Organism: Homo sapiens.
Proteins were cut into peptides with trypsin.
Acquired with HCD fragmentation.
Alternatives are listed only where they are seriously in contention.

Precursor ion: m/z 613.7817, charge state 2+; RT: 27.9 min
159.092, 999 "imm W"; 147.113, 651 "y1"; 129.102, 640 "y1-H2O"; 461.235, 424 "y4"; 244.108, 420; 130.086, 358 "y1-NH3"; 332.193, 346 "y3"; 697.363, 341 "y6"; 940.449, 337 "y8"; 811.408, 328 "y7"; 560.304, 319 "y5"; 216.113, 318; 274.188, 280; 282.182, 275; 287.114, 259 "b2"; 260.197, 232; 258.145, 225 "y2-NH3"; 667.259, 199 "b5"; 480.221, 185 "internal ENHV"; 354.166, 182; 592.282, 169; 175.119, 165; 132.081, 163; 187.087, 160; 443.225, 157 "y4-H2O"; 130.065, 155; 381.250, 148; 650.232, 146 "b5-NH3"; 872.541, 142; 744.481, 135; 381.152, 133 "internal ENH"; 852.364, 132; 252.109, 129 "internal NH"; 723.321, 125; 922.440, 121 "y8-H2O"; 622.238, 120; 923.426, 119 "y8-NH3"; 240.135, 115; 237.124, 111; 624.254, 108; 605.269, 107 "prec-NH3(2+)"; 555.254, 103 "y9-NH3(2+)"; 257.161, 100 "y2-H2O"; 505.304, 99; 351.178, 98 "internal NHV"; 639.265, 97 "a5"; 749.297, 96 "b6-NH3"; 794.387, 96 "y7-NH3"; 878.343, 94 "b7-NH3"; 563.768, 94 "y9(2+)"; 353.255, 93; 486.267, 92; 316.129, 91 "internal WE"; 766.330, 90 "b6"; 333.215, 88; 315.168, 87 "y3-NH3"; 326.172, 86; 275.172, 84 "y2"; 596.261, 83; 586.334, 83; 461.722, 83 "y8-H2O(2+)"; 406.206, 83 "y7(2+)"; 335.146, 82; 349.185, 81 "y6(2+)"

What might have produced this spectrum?
[Carbamyl]-GWENHVEGQK [0.99]

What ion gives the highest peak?
The ion at m/z 159.092 is imm W, corresponding to the immonium ion of tryptophan.